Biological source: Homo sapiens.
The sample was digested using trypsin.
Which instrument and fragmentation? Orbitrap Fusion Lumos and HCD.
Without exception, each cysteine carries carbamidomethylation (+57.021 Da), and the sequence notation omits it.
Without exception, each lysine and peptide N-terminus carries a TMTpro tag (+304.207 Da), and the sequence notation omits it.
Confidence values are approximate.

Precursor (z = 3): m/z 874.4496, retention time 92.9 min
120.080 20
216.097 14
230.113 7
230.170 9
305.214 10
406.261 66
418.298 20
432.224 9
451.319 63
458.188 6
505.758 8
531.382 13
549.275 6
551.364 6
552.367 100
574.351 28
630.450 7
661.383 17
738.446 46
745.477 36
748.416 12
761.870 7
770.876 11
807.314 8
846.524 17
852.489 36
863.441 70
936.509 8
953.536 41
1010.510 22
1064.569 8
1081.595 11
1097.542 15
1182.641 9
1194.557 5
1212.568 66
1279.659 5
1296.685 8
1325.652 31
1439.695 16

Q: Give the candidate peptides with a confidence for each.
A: TPASSDFSDLNTQTNWTK
Est. probability: 99%

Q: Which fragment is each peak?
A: 451.32: y1, 552.37: y2, 738.45: y3, 852.49: y4, 953.54: y5, 1081.60: y6, 1182.64: y7, 1296.69: y8, 406.26: b1, 574.35: b3, 661.38: b4, 748.42: b5, 863.44: b6, 1010.51: b7, 1097.54: b8, 1212.57: b9, 1325.65: b10, 1439.70: b11, 936.51: y5-NH3, 1064.57: y6-NH3, 1279.66: y8-NH3, 1194.56: b9-H2O, 216.10: NT internal, 230.11: TQ internal, 458.19: PASSD internal, 120.08: Imm-F, 305.21: cleaved tag

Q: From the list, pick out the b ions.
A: b1, b3, b4, b5, b6, b7, b8, b9, b10 and b11.

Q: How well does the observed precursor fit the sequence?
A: Expected m/z 874.4495; deviation +0.1 ppm.

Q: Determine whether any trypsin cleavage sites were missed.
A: There are none.